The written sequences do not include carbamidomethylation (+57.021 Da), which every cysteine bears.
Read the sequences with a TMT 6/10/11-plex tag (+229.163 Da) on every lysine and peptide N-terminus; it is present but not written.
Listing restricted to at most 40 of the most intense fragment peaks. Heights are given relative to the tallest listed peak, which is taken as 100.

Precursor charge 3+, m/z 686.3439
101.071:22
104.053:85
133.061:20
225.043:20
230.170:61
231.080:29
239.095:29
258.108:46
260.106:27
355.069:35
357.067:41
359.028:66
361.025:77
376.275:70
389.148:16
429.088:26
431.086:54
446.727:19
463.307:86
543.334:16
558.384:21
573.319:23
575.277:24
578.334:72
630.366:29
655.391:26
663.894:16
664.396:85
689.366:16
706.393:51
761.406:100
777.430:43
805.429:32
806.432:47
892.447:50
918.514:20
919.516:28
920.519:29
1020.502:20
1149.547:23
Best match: VVDSMMQEMAQDSK (99%)
Modified residues: only the fixed ones; Chemical formula: C79[13C]8H147N19[15N]2O29S3; Share of listed intensity explained: 52%; Cleavages seen: 11 of 13; Precursor neutral mass: 2056.010 Da; Residues the ladder does not order: V1-D3
Explained peaks: [(761.406, "b5"), (463.307, "y2"), (104.053, "imm M"), (578.334, "y3"), (376.275, "y1"), (230.170, "intact tag"), (706.393, "y4"), (892.447, "b6"), (258.108, "int. QE"), (777.430, "y5"), (630.366, "b4"), (260.106, "int. MQ"), (1149.547, "b8"), (101.071, "imm Q"), (1020.502, "b7"), (689.366, "y4-NH3"), (543.334, "b3"), (389.148, "int. MQE")]

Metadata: In terms of species, the sample is from Oceanidesulfovibrio marinus. Conditions of this sample: run type: fraction series; strain: CS1; material: cells. Protease for the digest: trypsin. Which instrument and fragmentation? Q Exactive Plus and HCD.